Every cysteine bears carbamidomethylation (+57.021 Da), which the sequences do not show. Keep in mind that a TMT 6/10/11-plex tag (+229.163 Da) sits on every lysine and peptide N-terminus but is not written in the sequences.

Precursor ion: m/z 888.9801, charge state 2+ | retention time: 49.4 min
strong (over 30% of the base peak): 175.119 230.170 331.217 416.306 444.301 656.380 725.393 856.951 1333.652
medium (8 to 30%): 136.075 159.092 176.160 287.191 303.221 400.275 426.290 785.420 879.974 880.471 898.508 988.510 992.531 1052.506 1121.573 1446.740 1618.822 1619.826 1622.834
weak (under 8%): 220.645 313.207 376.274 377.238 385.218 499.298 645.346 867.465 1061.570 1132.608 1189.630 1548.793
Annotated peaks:
mz,ion
136.075,immonium Y
159.092,immonium W
175.119,y1
230.170,tag ion
303.221,a1
331.217,b1
385.218,y3-NH3
416.306,a2
426.290,b2-H2O
444.301,b2
645.346,y5
656.380,b4
785.420,b5
879.974,parent-H2O++
880.471,parent-NH3++
898.508,b6
992.531,y8
1061.570,b7
1121.573,y9
1132.608,b8
1189.630,b9
1333.652,y11
1446.740,y12
Candidate: TIPDELYAGWNLR
How sure: near certain, 99%
Also possible: none
Mods: only the fixed ones; Monoisotopic mass: 1775.9409 Da; Precursor mass error: +2.7 ppm; Intensity explained: 73%; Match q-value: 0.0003; Species: Oceanidesulfovibrio marinus; Precursor neutral mass: 1775.946 Da

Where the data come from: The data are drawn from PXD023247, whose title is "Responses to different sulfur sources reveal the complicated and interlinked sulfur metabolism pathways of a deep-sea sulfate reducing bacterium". Origin (species): Oceanidesulfovibrio marinus. Sample details: run type: fraction series; strain: CS1; material: cells. The protein sample was treated with trypsin for digestion. Spectra were acquired by HCD fragmentation; the instrument was Q Exactive Plus.